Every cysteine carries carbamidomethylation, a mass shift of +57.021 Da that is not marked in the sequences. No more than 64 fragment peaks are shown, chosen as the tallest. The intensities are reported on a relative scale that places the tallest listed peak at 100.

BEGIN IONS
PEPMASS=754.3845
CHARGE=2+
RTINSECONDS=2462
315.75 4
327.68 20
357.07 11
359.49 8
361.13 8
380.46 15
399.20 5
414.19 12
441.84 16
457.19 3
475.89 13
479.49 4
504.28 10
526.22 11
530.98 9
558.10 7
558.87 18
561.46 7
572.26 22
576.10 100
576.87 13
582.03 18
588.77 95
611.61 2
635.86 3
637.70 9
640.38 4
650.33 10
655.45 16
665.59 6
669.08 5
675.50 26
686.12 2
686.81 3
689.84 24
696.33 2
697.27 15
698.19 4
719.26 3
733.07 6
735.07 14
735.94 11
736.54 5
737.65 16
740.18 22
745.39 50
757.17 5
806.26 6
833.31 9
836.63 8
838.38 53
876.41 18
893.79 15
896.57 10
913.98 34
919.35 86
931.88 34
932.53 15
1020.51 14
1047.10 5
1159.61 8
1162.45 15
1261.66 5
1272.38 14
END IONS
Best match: MTLDQPFVPNFAK
How sure: 98%
Other candidates: none in contention
Calculated mass: 1506.7541 Da; Precursor error: +0.2 ppm; Explained intensity: 32%; Bond coverage: 5 of 12; Source protein: SagB-type dehydrogenase family enzyme (C8U37_10860, A0A2T5IL14); Measured neutral mass: 1506.754 Da; Stretches of unproven order: M1-L3, D4-Q5, P9-K13
Assignments: 576.10 y5; 675.50 y6; 919.35 y8; 1162.45 y10; 686.12 b6; 833.31 b7; 932.53 b8; 558.10 y5-H2O; 669.08 b6-NH3; 1272.38 b11-H2O; 745.39 p-H2O 2+

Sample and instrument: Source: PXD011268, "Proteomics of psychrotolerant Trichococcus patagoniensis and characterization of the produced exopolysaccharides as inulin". Derived from Trichococcus patagoniensis. Sample details: strain: DSM 18806T; material: cells; treatment: growth at 30 °C; extract: French press lysate, in-gel tryptic digest; fraction: gel slice c. Protein cleavage by trypsin. Note that the data were acquired on LTQ Orbitrap with CID fragmentation. The fragment scans are low resolution (about ±0.5 m/z).